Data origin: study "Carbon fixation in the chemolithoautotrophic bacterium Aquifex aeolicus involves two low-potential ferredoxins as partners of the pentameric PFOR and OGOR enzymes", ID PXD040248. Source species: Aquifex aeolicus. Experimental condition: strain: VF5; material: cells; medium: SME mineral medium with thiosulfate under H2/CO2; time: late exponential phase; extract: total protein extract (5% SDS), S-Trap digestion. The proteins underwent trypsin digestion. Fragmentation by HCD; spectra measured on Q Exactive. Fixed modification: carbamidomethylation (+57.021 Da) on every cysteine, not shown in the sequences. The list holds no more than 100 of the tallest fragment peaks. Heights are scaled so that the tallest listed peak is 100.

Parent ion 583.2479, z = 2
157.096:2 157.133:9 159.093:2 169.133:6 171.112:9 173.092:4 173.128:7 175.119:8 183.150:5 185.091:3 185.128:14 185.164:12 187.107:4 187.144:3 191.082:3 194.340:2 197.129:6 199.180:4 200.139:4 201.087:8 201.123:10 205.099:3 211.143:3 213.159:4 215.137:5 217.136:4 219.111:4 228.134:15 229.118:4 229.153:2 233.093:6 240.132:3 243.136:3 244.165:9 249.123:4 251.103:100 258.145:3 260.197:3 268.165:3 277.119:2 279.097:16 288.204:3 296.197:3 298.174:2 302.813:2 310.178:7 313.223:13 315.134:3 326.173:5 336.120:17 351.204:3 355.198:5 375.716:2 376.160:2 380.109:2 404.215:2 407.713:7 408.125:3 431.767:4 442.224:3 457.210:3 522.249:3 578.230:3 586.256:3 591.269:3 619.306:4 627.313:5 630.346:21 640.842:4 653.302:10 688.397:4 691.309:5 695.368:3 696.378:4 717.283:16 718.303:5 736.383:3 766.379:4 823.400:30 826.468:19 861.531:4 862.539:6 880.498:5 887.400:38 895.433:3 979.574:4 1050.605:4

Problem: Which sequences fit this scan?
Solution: DYGLMEM(ox)YK (prob. 0.98)

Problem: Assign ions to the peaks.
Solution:
* 251.103 = a2
* 279.097 = b2
* 310.178 = y2
* 336.120 = b3
* 408.125 = internal-MEM(ox)
* 457.210 = y3
* 586.256 = y4
* 717.283 = y5
* 766.379 = y6-CH4SO
* 823.400 = y7-CH4SO
* 887.400 = y7

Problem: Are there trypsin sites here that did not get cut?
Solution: The peptide contains none.